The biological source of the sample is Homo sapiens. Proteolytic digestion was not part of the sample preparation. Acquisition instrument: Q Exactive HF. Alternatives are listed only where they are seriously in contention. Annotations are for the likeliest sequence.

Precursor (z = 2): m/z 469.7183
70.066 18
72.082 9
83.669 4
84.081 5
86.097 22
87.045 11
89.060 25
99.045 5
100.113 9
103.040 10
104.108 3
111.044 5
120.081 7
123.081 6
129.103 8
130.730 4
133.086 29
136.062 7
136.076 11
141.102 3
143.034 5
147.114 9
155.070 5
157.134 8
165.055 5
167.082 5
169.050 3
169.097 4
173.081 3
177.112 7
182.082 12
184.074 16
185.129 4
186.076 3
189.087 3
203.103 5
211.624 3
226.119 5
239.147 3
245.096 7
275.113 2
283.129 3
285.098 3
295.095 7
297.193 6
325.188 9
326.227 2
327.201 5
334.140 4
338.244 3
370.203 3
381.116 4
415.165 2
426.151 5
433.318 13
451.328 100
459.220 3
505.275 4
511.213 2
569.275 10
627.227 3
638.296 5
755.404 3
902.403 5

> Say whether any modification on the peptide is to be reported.
The answer is yes: oxidation on M6.

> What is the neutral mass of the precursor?
937.422 Da. Working: subtract the proton mass 1.00728 from the m/z, then multiply by 2.

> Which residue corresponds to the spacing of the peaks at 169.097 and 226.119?
A residue mass of 57.021, that of glycine (G), matches the observed gap of 57.022.

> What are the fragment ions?
182.082: y1
283.129: y2
169.097: b2
226.119: b3
325.188: b4
569.275: b6
505.275: b6-CH4SO
638.296: b7-H2O
141.102: a2
297.193: a4
70.066: immonium P
72.082: immonium V
136.076: immonium Y

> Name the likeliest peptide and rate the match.
1) PAGVPM(ox)STY, almost certain, 99%

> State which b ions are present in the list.
b2, b3, b4 and b6.

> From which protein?
Ubiquinol-cytochrome c reductase complex assembly factor 6 (UQCC6, Q69YU5), residues 2 to 10.